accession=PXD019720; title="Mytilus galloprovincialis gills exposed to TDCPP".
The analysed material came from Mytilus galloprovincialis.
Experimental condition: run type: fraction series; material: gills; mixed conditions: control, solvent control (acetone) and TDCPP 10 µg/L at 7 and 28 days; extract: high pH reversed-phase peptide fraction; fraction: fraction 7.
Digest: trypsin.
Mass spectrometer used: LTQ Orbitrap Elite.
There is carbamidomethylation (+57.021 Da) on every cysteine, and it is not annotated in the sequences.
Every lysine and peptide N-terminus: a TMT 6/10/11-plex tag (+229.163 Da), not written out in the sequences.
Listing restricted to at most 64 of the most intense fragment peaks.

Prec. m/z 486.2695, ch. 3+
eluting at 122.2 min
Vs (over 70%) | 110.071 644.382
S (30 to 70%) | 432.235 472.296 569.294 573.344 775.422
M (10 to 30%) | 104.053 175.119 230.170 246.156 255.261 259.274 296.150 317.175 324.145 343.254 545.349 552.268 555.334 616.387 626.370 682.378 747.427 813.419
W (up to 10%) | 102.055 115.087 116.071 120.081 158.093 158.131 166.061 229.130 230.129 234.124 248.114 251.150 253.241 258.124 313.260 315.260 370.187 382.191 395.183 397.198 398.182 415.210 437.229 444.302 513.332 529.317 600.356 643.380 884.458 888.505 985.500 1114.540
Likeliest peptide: LETAMIHWAR
Confidence in the match: high
Bonds covered: 9 of 9
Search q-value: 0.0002
Protein: Dynein heavy chain, axonemal (MGAL_10B063052, A0A8B6HBF9)
Location: 270-279
Measured neutral mass: 1455.787 Da
Fragment annotation:
175.119: y(1)
246.156: y(2)
432.235: y(3)
569.294: y(4)
682.378: y(5)
813.419: y(6)
884.458: y(7)
985.500: y(8)
1114.540: y(9)
343.254: b(1)
472.296: b(2)
573.344: b(3)
644.382: b(4)
775.422: b(5)
888.505: b(6)
158.093: y(1)-NH3
229.130: y(2)-NH3
415.210: y(3)-NH3
552.268: y(4)-NH3
555.334: b(3)-H2O
626.370: b(4)-H2O
315.260: a(1)
444.302: a(2)
545.349: a(3)
616.387: a(4)
747.427: a(5)
230.129: WA-CO internal
251.150: IH internal
258.124: WA internal
296.150: HW-CO internal
324.145: HW internal
382.191: MIH internal
395.183: HWA internal
437.229: IHW internal
102.055: immonium E
104.053: immonium M
110.071: immonium H
230.170: cleaved tag